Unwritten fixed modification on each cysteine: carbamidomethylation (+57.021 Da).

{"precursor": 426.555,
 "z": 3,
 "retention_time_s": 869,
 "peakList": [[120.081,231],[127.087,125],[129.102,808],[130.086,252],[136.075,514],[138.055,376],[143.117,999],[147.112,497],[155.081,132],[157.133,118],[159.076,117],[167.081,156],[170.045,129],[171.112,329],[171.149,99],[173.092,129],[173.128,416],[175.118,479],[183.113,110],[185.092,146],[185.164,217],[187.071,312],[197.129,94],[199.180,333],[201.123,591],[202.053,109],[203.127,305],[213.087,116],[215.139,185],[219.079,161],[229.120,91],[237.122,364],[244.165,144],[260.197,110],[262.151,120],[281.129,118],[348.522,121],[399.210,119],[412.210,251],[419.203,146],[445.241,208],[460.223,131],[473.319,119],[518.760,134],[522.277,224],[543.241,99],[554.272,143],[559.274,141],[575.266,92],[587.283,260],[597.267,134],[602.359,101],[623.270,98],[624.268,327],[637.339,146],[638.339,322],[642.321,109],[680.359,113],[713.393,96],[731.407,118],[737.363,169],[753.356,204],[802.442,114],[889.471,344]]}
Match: AVAM(+15.99)SAT(+27.99)EGLKR 90%
PTMs: oxidation on M4 and formylation on T7 | Calculated mass: 1276.6445 Da | Measured neutral mass: 1276.643 Da
Fragment matches:
mz,ion
175.118,y1+
473.319,y4+
602.359,y5+
731.407,y6+
802.442,y7+
889.471,y8+
445.241,y8++
518.760,y9++
554.272,y10++
171.112,b2+
713.393,y6-H2O+
522.277,y10-CH4SO++
143.117,a2+

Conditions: The sample was prepared from Arabidopsis thaliana. Sample conditions: strain: Col-0; genotype: wild type; material: thylakoid grana fraction. Digested with trypsin. Tandem mass spectra were obtained on Q Exactive by means of HCD fragmentation.